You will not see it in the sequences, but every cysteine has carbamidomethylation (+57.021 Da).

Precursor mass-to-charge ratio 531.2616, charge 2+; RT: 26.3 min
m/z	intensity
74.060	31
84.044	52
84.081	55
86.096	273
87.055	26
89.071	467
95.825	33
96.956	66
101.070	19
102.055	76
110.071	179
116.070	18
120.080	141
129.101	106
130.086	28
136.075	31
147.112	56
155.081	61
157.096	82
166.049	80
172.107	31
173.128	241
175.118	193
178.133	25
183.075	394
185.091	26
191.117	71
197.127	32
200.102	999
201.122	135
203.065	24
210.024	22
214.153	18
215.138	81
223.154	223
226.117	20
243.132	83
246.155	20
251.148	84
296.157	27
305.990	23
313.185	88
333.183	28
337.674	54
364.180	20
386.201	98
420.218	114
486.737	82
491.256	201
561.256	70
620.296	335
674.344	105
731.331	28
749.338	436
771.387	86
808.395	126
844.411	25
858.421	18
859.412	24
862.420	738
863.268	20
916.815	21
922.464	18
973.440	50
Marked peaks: 84.044: imm E-H2O, 86.096: imm L/I, 101.070: imm Q, 102.055: imm E, 172.107: a2, 175.118: y1, 183.075: b2-NH3, 200.102: b2, 215.138: LE-CO internal, 243.132: LE internal, 246.155: y2, 296.157: b3-NH3, 313.185: b3, 333.183: y3, 420.218: y4, 486.737: y9-H2O²⁺, 491.256: y5, 620.296: y6, 731.331: y7-H2O, 749.338: y7, 844.411: y8-H2O, 862.420: y8
Ranking:
1) AQLEEASSAR - 99%
PTMs: none; Elemental formula: C42H72N14O18; Calculated monoisotopic mass: 1060.5149 Da; Measured neutral mass: 1060.509 Da

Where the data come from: Recorded for this sample: organism: Rattus norvegicus. The proteins were cleaved with trypsin. The mass spectrometer used was Q Exactive, with HCD as the fragmentation method.